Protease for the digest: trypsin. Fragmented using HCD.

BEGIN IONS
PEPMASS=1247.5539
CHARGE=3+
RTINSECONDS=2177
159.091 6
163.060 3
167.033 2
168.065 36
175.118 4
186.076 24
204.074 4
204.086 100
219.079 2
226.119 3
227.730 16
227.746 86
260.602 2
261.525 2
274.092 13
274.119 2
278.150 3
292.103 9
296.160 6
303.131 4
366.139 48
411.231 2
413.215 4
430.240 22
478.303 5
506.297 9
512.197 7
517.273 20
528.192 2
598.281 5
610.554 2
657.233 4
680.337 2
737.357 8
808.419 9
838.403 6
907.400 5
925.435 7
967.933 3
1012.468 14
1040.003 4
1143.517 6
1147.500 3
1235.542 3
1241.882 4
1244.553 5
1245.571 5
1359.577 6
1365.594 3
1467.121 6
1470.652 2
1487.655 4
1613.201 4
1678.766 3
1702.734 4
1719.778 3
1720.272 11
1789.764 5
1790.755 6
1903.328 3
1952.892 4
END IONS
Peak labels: 159.091 [imm W] | 175.118 [y(1)] | 278.150 [PPT-H2O internal] | 296.160 [PPT internal] | 303.131 [b(3)] | 413.215 [y(4)-NH3] | 430.240 [y(4)] | 506.297 [PPTPL internal] | 517.273 [y(5)] | 598.281 [b(6)] | 680.337 [y(6)] | 737.357 [y(7)] | 808.419 [b(8)] | 838.403 [y(8)] | 925.435 [y(9)] | 1012.468 [y(10)] | 1143.517 [y(11)] | 1241.882 [precursor-NH3+++] | 1244.553 [y(12)] | 1359.577 [y(13)] | 1467.121 [y(27)++] | 1487.655 [y(14)] | 1678.766 [b(16)] | 1702.734 [y(16)] | 1719.778 [y(32)++] | 1720.272 [y(32)++ iso1] | 1789.764 [y(17)] | 1790.755 [y(17) iso1]
Best hit: SSQPPTPLPQAQEDAMSWSSQQDTMSSTGYSPGTR, very high
Modifications: none
Calculated mass: 3739.6366 Da
Precursor error: +0.9 ppm
Matched intensity: 32%
Bond coverage: 18 of 34
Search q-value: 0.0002
Neutral mass: 3739.640 Da
Residues whose order the peaks leave open: S1-Q3, P4-T6, P7-L8, P9-M16, S17-W18, S20-Q21, P32-T34